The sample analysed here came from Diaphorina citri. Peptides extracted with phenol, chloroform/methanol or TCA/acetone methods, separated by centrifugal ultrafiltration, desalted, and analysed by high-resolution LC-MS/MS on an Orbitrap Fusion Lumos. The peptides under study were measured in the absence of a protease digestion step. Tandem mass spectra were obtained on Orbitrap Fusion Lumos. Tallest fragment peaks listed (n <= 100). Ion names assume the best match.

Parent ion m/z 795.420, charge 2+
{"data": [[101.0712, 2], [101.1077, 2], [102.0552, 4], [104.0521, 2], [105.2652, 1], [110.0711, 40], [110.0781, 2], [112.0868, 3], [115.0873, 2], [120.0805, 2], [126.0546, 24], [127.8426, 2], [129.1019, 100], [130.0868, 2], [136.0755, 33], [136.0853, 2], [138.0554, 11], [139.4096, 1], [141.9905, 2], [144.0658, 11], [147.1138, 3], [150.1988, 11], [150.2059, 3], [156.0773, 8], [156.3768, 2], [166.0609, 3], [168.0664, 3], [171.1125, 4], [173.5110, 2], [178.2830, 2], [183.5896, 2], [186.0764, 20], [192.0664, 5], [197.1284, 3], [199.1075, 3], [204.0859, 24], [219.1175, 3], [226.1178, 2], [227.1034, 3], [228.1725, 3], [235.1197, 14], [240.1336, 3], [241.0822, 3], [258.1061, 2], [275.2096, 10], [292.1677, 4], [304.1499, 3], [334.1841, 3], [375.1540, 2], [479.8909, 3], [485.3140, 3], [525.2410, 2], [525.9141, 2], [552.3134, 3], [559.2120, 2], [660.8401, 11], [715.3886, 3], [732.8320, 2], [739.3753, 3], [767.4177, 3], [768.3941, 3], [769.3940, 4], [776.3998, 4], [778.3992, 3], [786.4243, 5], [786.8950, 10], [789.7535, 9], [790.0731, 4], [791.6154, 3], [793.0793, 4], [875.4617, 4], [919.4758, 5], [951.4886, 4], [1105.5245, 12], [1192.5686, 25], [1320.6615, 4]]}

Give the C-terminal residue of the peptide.
Lysine (K)

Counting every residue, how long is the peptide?
Residue count: 14.

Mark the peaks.
101.1077 -> immonium K | 102.0552 -> immonium E | 120.0805 -> immonium F | 129.1019 -> y1-18 | 130.0868 -> y1-17 | 136.0755 -> immonium Y | 147.1138 -> y1 | 171.1125 -> b2 | 275.2096 -> y2 | 485.3140 -> b5 | 552.3134 -> y4 | 660.8401 -> y11^2 | 715.3886 -> y5 | 786.4243 -> p-18^2 | 786.8950 -> p-17^2 | 875.4617 -> b9 | 919.4758 -> y7 | 1105.5245 -> y9 | 1192.5686 -> y10 | 1320.6615 -> y11

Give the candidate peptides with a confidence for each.
LGVKSGEGFYNYKK - 99%

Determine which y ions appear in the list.
y1, y2, y4, y5, y7, y9, y10 and y11.

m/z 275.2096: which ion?
The m/z 275.2096 peak is y2, meaning the last 2 residues (KK), charge 1+.

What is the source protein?
3-hydroxyacyl-CoA dehydrogenase (LOC103515549, A0A1S4EJ38), residues 292 to 305.